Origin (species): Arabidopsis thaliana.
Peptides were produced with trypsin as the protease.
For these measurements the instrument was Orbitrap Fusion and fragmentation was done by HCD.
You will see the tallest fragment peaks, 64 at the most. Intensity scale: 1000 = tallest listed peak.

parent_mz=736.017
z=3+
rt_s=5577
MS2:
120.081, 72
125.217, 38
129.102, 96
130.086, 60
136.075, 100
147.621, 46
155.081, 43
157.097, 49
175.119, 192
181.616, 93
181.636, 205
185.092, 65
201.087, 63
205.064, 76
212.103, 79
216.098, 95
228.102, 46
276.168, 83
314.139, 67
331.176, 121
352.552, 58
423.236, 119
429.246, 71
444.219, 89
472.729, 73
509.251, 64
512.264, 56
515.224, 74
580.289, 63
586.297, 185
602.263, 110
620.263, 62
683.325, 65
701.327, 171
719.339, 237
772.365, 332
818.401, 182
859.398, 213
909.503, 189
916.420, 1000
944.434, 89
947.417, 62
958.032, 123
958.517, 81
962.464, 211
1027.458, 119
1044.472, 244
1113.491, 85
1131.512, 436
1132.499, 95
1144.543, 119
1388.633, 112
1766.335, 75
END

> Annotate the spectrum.
175.12 (y1), 276.17 (y2), 423.24 (y3), 586.30 (y4), 772.37 (y6), 859.40 (y7), 916.42 (y8), 1044.47 (y9), 1131.51 (y10), 1388.63 (y13), 155.08 (b2), 212.10 (b3), 620.26 (b7), 719.34 (b8), 818.40 (b9), 962.46 (b11), 1027.46 (y9-NH3), 1113.49 (y10-H2O), 515.22 (b6-H2O), 602.26 (b7-H2O), 701.33 (b8-H2O), 944.43 (b11-H2O), 216.10 (int(SQ)), 120.08 (imm F), 136.08 (imm Y)

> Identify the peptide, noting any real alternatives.
PGGFSSSVVSGLSQGSGEYFTR (confidence 0.99)